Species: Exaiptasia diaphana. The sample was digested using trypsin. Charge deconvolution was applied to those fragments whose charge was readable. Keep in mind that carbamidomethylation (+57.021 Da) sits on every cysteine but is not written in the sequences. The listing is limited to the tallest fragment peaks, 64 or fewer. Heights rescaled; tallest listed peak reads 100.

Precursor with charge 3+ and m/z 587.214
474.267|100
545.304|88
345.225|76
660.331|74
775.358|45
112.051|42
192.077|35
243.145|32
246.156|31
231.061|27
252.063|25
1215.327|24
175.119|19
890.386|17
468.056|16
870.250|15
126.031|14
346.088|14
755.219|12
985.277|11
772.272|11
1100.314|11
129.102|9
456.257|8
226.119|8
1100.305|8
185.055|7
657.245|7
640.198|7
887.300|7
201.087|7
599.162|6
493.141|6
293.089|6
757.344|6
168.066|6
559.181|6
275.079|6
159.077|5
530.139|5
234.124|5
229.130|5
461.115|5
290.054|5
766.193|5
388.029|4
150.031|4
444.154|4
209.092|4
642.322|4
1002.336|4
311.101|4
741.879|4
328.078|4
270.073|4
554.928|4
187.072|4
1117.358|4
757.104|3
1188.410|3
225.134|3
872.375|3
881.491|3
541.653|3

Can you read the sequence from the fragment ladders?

A neutral mass of 1758.620 Da follows from the precursor at m/z 587.214 with charge 3+.

y ions: C-terminus first, starting mass water plus a proton (19.018):
y1 175.119: +156.101 = R
y2 246.156: +71.037 = A
y3 345.225: +99.069 = V
y4 474.267: +129.042 = E
y5 545.304: +71.037 = A
y6 660.331: +115.027 = D
y7 775.358: +115.027 = D
y8 890.386: +115.028 = D
How far from the last y ion to MH+? 869.24 = residues not identified by this step

b ions read from the N-terminal end; the starting point is a proton (1.007):
b2 243.145: +242.138 = a mass that would fit E + L/I, or K + N
b? 640.198: +397.053 = residues not identified by this step
b? 755.219: +115.021 = D
b? 870.250: +115.031 = D
b? 985.277: +115.027 = D
b? 1100.305: +115.028 = D
b? 1215.327: +115.022 = D

Combined: (242.138 Da)(397.053 Da)DDDDDAEVAR. These steps give only the mass of each gap.

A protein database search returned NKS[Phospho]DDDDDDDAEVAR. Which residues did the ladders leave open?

Gap 242.138 -> NK (242.138)
Gap 397.053 -> S[Phospho]DD (397.052)
Peptide mass: 1758.622 Da (calculated).

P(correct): 0.98
Fragment annotation: 474.267 y4; 545.304 y5; 345.225 y3; 660.331 y6; 775.358 y7; 243.145 b2; 246.156 y2; 231.061 int. DD; 1215.327 b10; 175.119 y1; 890.386 y8; 870.250 b7; 346.088 int. DDD; 755.219 b6; 985.277 b8; 772.272 b7-98; 456.257 y4-18; 226.119 b2-17; 1100.305 b9; 657.245 b6-98; 640.198 b5; 887.300 b8-98; 201.087 int. AE; 599.162 b10-18^2+; 493.141 b8^2+; 757.344 y7-18; 559.181 b10-98^2+; 159.077 int. DA-28; 229.130 y2-17; 461.115 int. DDDD; 444.154 b8-98^2+; 642.322 y6-18; 1002.336 b9-98; 187.072 int. DA; 1117.358 b10-98; 225.134 b2-18; 872.375 y8-18; 541.653 b9-18^2+